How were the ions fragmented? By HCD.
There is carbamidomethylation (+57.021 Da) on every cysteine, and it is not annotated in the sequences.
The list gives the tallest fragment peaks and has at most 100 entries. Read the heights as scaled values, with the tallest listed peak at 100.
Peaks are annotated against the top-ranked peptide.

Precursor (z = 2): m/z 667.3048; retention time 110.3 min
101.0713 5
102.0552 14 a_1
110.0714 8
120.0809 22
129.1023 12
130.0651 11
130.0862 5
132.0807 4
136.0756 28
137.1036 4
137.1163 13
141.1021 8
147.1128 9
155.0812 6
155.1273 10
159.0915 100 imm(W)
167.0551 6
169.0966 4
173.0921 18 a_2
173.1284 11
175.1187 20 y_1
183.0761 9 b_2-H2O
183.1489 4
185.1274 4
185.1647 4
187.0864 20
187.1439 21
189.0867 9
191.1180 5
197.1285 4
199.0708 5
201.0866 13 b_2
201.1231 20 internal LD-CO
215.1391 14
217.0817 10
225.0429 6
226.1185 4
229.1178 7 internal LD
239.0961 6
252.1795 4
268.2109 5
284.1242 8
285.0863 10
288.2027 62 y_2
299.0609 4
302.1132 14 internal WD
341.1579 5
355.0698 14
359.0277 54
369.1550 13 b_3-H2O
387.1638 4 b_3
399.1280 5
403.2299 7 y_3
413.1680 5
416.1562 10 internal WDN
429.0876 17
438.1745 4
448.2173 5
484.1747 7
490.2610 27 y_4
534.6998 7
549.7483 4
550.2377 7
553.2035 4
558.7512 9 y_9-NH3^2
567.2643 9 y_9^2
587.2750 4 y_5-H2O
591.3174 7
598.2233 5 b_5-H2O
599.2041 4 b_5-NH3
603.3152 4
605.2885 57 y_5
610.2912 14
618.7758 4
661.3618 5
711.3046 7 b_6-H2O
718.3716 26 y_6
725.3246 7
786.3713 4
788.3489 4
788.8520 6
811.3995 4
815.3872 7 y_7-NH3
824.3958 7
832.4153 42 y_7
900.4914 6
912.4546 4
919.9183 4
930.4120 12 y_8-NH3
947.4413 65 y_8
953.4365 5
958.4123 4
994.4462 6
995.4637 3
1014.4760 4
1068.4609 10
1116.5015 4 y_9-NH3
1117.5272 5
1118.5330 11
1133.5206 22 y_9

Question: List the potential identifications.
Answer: EAWDNLDSDIR (secure)

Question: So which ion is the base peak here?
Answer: m/z 159.0915 is labelled imm(W), which refers to the immonium ion of tryptophan.

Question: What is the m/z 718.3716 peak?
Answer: Peak at m/z 718.3716, assigned y_6: the last 6 residues (LDSDIR), charge 1+.